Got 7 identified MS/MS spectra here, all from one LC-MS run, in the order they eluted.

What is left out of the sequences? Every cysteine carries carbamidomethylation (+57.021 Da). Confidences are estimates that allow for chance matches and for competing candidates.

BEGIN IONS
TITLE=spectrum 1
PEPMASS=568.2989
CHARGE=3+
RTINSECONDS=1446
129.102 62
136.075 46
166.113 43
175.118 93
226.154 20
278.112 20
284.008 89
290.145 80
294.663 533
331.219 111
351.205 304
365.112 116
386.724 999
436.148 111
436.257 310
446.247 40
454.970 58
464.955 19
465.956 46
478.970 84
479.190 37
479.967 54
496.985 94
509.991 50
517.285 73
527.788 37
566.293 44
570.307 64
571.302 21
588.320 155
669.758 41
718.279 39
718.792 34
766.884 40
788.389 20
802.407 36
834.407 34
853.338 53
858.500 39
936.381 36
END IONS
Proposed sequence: [+42.0106]-AMKGKNCVAIAADRR, probability 0.99
Organism: Homo sapiens
Matched peaks:
166.113  y2^2
175.118  y1
294.663  y5^2
331.219  y2
351.205  y6^2
386.724  y7^2
436.257  y8^2
446.247  y3
517.285  y4
570.307  y5-H2O
588.320  y5

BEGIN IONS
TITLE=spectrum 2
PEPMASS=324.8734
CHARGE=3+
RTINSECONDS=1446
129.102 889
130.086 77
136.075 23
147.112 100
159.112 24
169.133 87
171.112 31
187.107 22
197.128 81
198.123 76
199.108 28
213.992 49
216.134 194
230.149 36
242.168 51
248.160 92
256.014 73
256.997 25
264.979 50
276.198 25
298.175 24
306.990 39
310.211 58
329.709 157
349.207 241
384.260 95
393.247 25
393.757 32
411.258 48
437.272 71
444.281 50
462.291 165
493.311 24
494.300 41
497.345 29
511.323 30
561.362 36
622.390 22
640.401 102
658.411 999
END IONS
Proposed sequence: VSKPVLTTK, probability 0.99
Organism: Homo sapiens
Matched peaks:
129.102  y1-H2O
130.086  y1-NH3
147.112  y1
159.112  a2
169.133  int PV-CO
187.107  b2
197.128  int PV
198.123  int SK-H2O
216.134  int SK
230.149  y2-H2O
248.160  y2
298.175  b3-NH3
310.211  int PVL
329.709  y6^2
349.207  y3
393.757  y7^2
411.258  int PVLT
437.272  y8^2
444.281  y4-H2O
462.291  y4
493.311  b5-H2O
494.300  b5-NH3
511.323  b5
561.362  y5
640.401  y6-H2O
658.411  y6

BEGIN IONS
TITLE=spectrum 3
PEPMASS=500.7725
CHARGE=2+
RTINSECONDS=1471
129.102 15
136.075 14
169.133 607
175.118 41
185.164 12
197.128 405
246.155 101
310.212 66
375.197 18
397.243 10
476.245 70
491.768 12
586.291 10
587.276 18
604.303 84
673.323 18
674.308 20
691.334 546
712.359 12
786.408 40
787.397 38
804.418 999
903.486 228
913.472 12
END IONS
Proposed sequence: PVLSQTEAR, probability 0.99
Organism: Homo sapiens
Matched peaks:
169.133  a2
175.118  y1
197.128  b2
246.155  y2
310.212  b3
375.197  y3
397.243  b4
476.245  y4
491.768  p-H2O^2
586.291  y5-H2O
587.276  y5-NH3
604.303  y5
673.323  y6-H2O
674.308  y6-NH3
691.334  y6
786.408  y7-H2O
787.397  y7-NH3
804.418  y7
903.486  y8

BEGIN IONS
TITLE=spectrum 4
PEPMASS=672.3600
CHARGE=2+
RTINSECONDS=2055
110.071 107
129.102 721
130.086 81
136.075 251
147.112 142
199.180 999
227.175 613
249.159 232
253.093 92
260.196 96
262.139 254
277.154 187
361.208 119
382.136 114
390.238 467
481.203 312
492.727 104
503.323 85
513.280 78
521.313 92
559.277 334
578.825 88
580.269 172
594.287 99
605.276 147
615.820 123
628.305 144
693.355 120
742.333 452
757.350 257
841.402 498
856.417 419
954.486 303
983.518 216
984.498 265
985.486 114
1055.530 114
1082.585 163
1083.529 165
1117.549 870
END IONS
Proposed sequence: IIYIVHDEVKD, probability 0.99
Organism: Homo sapiens
Matched peaks:
110.071  immonium H
136.075  immonium Y
199.180  a2
227.175  b2
249.159  int IY-CO
253.093  int HD
262.139  y2
277.154  int IY
361.208  y3
382.136  int HDE
390.238  b3
481.203  int VHDE
503.323  b4
513.280  int YIVH
559.277  y9^2
605.276  y5
615.820  y10^2
742.333  y6
841.402  y7
954.486  y8
983.518  b8
1082.585  b9
1117.549  y9

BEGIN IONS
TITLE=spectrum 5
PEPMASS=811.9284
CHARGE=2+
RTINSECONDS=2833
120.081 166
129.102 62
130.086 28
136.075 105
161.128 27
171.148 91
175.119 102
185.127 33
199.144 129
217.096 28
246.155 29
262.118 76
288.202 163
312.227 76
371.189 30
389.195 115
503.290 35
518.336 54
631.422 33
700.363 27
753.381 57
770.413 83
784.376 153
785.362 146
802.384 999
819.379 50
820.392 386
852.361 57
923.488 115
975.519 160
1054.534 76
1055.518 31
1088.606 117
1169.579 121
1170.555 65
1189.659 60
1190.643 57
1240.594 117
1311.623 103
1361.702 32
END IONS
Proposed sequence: VVIAADMLGSYGSLAR, probability 0.99
Organism: Homo sapiens
Matched peaks:
136.075  immonium Y
171.148  a2
175.119  y1
199.144  b2
246.155  y2
312.227  b3
371.189  int IAAD
503.290  y5
700.363  b7
753.381  y7
923.488  y9
1054.534  y10
1169.579  y11
1240.594  y12
1311.623  y13

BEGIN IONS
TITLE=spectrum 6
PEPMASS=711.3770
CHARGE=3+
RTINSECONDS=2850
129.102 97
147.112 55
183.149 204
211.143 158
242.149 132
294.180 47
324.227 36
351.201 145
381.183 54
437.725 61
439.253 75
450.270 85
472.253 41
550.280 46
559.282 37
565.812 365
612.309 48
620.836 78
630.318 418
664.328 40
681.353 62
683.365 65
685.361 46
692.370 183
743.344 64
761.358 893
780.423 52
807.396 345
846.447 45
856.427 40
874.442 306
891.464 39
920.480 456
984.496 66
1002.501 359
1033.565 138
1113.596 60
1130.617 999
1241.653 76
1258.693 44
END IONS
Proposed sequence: KAGGSASAMLQPLLDNQVGFK, probability 0.99
Organism: Homo sapiens
Matched peaks:
129.102  y1-H2O
147.112  y1
183.149  int PL-CO
211.143  int PL
242.149  int LQ
294.180  y2
324.227  int PLL
351.201  y3
381.183  b9^2
437.725  b10^2
439.253  int PLLD
450.270  y4
472.253  b6
550.280  b12^2
559.282  b7
565.812  y10^2
612.309  b8-H2O
620.836  y11-H2O^2
630.318  b8
681.353  int PLLDNQ
692.370  y6
743.344  b9-H2O
761.358  b9
807.396  y7
846.447  a10
856.427  b10-H2O
874.442  b10
891.464  b18^2
920.480  y8
984.496  b11-H2O
1002.501  b11
1033.565  y9
1113.596  y10-NH3
1130.617  y10
1241.653  y11-NH3

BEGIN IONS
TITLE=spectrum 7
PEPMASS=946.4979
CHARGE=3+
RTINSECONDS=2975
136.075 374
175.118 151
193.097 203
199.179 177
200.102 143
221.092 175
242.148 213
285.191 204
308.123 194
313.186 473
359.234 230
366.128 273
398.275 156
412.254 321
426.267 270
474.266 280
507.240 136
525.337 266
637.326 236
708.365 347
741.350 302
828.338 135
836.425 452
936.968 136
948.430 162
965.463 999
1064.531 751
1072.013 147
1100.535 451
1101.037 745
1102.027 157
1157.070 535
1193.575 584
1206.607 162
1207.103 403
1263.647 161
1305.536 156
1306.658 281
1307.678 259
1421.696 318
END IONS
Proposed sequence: IGAALVLGGVDVTGPHLYSIYPHGSTDK, probability 0.90
Organism: Homo sapiens
Matched peaks:
136.075  immonium Y
200.102  int GAA
242.148  b3
285.191  a4
313.186  b4
398.275  a5
426.267  b5
507.240  y5
525.337  b6
741.350  y7
1072.013  y20^2
1100.535  y21^2
1101.037  y21^2+i
1157.070  y22^2
1206.607  y23^2
1207.103  y23^2+i
Further peaks fit a co-eluting peptide: GYSYDLEVEQAYDLAR [z=2] - y1 175.118, b2 221.092, b3 308.123, y4 474.266, y5 637.326, y6 708.365, b7 828.338, y7 836.425, y8 965.463, y9 1064.531, y10 1193.575, y11 1306.658

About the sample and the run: Biological source: Homo sapiens. Precursor fragmentation: HCD.